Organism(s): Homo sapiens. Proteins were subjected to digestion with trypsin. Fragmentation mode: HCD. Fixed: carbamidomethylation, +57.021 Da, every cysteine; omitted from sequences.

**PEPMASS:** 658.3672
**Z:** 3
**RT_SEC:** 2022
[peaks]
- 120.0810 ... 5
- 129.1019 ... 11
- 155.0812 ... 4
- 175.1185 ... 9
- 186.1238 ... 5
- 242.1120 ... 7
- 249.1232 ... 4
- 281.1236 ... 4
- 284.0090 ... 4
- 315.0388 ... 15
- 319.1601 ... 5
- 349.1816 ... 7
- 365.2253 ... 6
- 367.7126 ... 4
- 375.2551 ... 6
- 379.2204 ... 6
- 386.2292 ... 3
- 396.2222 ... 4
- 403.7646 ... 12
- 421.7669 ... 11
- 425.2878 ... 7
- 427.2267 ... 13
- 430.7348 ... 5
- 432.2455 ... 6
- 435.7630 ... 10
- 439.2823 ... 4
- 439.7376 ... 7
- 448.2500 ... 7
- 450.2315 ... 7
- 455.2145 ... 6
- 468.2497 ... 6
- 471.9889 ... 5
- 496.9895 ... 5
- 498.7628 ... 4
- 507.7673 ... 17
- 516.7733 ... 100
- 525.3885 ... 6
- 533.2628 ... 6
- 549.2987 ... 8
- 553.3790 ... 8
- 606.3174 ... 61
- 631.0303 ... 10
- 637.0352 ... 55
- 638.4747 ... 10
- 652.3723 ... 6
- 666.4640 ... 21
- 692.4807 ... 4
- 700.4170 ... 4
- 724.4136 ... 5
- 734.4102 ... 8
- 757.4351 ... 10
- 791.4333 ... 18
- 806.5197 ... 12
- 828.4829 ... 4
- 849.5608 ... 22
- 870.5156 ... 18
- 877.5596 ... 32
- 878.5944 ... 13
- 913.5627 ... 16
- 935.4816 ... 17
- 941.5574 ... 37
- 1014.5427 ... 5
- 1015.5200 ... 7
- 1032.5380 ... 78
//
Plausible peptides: {"LLRAVIM[Oxidation]GAPGSGKGTVSSR": "very strong, 99%"}
Modifications: oxidation on M7; Chemical formula: C83H149N27O26S; Calculated monoisotopic mass: 1972.0888 Da; Cleavages seen: 13 of 19; Protein: GTP:AMP phosphotransferase AK3, mitochondrial (AK3, Q9UIJ7); Protein positions: 7-26; Species: Homo sapiens; Observed mass: 1972.080 Da
What each peak is: 155.0812 PG internal, 175.1185 y1, 186.1238 GK internal, 242.1120 PGS internal, 349.1816 y3, 367.7126 y7^2, 396.2222 y8^2, 427.2267 PGSGK internal, 430.7348 y9-H2O^2, 435.7630 b8^2, 439.7376 y9^2, 448.2500 y4, 468.2497 y10^2, 507.7673 y11-H2O^2, 516.7733 y11^2, 525.3885 a5, 549.2987 y5, 553.3790 b5, 606.3174 y6, 637.0352 prec-CH4SO^3, 666.4640 b6, 734.4102 y7, 791.4333 y8, 806.5197 b8-CH4SO, 870.5156 b8, 877.5596 b9-CH4SO, 913.5627 a9, 935.4816 y10, 941.5574 b9, 1015.5200 y11-NH3, 1032.5380 y11